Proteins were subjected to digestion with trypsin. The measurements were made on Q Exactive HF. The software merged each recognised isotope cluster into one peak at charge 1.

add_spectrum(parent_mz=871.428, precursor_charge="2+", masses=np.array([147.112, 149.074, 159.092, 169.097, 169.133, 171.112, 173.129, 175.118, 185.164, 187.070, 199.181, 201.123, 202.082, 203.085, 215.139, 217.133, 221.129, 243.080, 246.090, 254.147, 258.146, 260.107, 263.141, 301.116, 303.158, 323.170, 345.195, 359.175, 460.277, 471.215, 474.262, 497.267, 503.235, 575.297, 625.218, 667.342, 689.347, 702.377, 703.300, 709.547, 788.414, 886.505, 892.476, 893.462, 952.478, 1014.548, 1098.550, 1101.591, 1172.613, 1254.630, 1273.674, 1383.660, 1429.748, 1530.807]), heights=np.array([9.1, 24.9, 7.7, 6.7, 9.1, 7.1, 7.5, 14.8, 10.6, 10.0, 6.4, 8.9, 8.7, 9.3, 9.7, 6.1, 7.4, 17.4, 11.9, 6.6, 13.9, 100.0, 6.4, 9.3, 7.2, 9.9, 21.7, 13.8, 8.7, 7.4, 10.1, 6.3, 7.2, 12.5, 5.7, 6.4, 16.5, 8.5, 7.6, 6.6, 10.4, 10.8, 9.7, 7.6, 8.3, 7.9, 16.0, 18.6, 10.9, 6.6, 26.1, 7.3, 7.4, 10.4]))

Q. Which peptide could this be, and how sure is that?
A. MQVEGVFYVNDALEK
Est. probability: 99%
Also possible: nothing close

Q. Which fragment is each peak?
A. y1 = 147.112 | b2-NH3 = 243.080 | y2-H2O = 258.146 | b2 = 260.107 | int NDA = 301.116 | b3 = 359.175 | y4 = 460.277 | y5 = 575.297 | y6 = 689.347 | y7 = 788.414 | y9 = 1098.550 | y11 = 1254.630 | y12 = 1383.660

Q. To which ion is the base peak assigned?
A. The ion b2 accounts for m/z 260.107: the first 2 residues (MQ), charge 1+.

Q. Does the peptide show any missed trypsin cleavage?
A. Zero missed sites.